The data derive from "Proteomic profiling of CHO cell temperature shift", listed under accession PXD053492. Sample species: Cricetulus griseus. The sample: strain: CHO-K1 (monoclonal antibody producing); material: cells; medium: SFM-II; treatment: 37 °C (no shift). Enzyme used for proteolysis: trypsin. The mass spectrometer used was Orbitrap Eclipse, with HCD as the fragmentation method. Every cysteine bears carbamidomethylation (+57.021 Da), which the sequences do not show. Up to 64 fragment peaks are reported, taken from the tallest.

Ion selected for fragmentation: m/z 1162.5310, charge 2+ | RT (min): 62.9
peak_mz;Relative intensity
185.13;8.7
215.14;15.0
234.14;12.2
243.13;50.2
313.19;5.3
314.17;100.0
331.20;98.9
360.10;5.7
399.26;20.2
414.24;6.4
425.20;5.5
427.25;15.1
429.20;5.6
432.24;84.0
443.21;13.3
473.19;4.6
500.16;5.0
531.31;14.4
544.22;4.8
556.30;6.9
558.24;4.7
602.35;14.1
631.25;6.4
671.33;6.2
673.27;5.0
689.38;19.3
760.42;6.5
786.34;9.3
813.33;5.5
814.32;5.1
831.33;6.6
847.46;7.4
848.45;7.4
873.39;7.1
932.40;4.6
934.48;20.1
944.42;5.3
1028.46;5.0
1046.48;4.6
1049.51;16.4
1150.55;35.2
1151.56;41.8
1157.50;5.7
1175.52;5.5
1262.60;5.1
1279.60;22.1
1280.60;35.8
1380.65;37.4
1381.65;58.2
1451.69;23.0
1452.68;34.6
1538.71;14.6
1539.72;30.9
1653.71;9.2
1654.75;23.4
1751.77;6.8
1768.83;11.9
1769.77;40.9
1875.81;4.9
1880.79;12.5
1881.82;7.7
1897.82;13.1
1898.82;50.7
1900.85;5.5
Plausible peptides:
- LEAIEDDSATETDSSASAVTPSK (very high)
Modified residues: none
Chemical formula: C94H154N24O44
Precursor mass error: -3.3 ppm
Cleavages seen: 20 of 22
Order not shown by the fragments: L1-E2, S22-K23
Matched peaks: 185.13 is AI internal, 215.14 is a2, 234.14 is y2, 243.13 is b2, 313.19 is y3-H2O, 314.17 is b3, 331.20 is y3, 360.10 is EDD internal, 399.26 is a4, 414.24 is y4-H2O, 427.25 is b4, 429.20 is AIED internal, 432.24 is y4, 443.21 is EAIE internal, 473.19 is IEDD internal, 531.31 is y5, 556.30 is b5, 602.35 is y6, 671.33 is b6, 689.38 is y7, 760.42 is y8, 786.34 is b7, 847.46 is y9, 873.39 is b8, 934.48 is y10, 944.42 is b9, 1049.51 is y11, 1150.55 is y12, 1151.56 is y12 isotope, 1279.60 is y13, 1380.65 is y14, 1381.65 is y14 isotope, 1451.69 is y15, 1452.68 is y15 isotope, 1538.71 is y16, 1880.79 is y19-NH3, 1897.82 is y19